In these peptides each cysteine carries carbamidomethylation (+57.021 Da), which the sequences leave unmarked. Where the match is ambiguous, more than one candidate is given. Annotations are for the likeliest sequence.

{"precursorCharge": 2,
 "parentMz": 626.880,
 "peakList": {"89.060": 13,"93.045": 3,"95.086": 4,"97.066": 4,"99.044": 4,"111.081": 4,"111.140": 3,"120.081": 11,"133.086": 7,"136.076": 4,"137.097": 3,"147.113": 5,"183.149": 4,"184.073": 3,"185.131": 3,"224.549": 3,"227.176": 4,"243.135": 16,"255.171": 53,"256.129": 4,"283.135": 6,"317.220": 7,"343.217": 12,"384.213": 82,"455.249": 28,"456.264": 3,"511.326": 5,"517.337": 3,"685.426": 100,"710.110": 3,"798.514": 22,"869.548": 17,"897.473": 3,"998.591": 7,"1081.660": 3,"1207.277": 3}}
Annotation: {"147.113": "y1", "317.220": "y3", "517.337": "y5", "685.426": "y7", "343.217": "y7(2+)", "798.514": "y8", "869.548": "y9", "998.591": "y10", "255.171": "b2", "384.213": "b3", "455.249": "b4", "227.176": "a2", "185.131": "int. AL", "243.135": "int. LE", "256.129": "int. PAS"}
Possible sequences:
- [Formyl]-ILEALPASLGLK: 90%
Molecular formula: C58H101N13O17; Monoisotopic mass: 1251.7438 Da; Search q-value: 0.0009; Source protein: homoisocitrate dehydrogenase (SMACR_00496, A0A8S9A0K1); Position in protein: 27-38; Observed mass: 1251.745 Da; Order taken from the database: I1-L2, P6-A7, S8-L9, G10-L11

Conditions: Species sampled: Sordaria macrospora. Sample conditions: material: mycelium; medium: biomalt maize medium (BMM), liquid; time: 3 days growth; extract: anti-TagRFP-T pulldown, in-gel tryptic digest. Digest: trypsin. Mass spectrometer: Q Exactive HF. Note that fragments of known charge are reported as if singly charged.